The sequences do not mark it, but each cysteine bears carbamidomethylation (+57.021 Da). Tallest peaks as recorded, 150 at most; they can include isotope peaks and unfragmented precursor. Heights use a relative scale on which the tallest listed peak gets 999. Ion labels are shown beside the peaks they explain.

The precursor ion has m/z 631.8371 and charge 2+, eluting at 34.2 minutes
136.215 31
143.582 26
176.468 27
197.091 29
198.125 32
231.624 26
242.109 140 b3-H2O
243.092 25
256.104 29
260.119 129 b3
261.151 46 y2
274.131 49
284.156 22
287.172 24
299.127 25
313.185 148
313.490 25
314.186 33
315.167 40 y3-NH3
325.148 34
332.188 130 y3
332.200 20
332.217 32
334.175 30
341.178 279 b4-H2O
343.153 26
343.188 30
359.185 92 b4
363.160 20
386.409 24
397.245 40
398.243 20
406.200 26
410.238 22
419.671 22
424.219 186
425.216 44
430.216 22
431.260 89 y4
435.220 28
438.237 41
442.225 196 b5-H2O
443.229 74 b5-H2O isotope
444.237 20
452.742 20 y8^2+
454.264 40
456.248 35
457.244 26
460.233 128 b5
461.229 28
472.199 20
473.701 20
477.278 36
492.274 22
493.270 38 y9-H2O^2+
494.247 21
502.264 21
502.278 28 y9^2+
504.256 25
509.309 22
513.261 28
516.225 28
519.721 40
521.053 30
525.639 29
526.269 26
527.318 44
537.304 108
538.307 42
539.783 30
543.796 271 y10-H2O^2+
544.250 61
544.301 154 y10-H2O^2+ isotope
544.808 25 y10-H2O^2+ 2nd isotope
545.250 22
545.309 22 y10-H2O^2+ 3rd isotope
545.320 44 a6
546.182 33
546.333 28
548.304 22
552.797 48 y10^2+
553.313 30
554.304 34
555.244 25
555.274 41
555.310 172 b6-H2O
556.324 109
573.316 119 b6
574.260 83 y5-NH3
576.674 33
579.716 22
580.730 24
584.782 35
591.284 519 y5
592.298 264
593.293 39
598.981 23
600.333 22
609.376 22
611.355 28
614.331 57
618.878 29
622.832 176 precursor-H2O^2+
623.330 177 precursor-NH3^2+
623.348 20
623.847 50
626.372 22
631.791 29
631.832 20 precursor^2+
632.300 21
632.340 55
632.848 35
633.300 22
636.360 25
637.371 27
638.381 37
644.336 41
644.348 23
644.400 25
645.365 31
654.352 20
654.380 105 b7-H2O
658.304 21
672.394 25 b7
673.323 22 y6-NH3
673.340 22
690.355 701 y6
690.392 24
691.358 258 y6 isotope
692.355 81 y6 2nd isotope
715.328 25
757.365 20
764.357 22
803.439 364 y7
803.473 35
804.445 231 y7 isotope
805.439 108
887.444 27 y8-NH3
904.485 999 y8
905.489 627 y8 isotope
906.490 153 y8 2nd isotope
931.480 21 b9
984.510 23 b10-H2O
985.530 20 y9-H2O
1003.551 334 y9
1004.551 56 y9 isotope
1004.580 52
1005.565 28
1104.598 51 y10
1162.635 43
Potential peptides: {"TGTVTIVCVANK": "99%"}
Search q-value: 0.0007; Measured neutral mass: 1261.660 Da

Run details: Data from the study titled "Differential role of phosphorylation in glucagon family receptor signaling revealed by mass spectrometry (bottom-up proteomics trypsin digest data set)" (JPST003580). Sample origin: Homo sapiens. Recorded for this sample: strain: FreeStyle 293-F; material: cells; treatment: GIP (1-42); dose: 1 µM; time: 10 min. Peptides were produced with trypsin as the protease.